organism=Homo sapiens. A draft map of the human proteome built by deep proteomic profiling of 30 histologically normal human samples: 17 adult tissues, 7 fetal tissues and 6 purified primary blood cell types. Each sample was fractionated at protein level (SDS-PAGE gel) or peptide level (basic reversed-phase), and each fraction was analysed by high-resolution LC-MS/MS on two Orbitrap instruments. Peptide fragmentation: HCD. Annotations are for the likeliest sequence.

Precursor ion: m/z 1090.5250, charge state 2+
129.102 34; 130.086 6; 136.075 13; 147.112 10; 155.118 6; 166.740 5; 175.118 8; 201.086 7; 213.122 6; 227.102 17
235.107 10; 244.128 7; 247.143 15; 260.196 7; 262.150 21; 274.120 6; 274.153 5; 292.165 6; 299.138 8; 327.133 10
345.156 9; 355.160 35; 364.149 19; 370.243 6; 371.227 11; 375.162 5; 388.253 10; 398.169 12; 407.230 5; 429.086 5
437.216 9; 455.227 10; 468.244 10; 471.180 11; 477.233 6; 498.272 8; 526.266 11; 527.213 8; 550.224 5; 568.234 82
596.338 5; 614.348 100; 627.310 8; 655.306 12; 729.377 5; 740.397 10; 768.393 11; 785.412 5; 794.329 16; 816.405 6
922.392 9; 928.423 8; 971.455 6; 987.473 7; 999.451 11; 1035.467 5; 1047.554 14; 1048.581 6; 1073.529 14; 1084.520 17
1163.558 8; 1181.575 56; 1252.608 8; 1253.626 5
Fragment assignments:
129.102  y1-H2O+
130.086  y1-NH3+
136.075  Y immonium
147.112  y1+
201.086  internal-AE
227.102  internal-PE
235.107  internal-YA
260.196  y2+
274.120  internal-LC(+57.02)
274.153  b2-H2O+
292.165  b2+
299.138  internal-YY-CO
327.133  internal-YY
345.156  internal-LC(+57.02)A
355.160  internal-PEQ
364.149  internal-YAE
370.243  y3-H2O+
371.227  y3-NH3+
388.253  y3+
398.169  internal-YYA
437.216  b3-H2O+
455.227  b3+
468.244  internal-PEQL
471.180  internal-PGNSD
477.233  internal-YAEL
498.272  a4+
526.266  b4+
527.213  internal-YYAE
568.234  internal-PPGNSD
596.338  y5-H2O+
614.348  y5+
627.310  a5+
655.306  b5+
729.377  y6+
740.397  a6+
768.393  b6+
816.405  y7+
928.423  b7+
971.455  a8+
987.473  y9+
999.451  b8+
1084.520  y10+
1163.558  y11-H2O+
1181.575  y11+
1252.608  y12+
Proposed sequence: KYYAELC(+57.02)APPGNSDPEQLK
How sure: 0.99
Formula: C96H146N24O32S | Calculated monoisotopic mass: 2179.0256 Da | Explained intensity: 81% | Protein's organism: Homo sapiens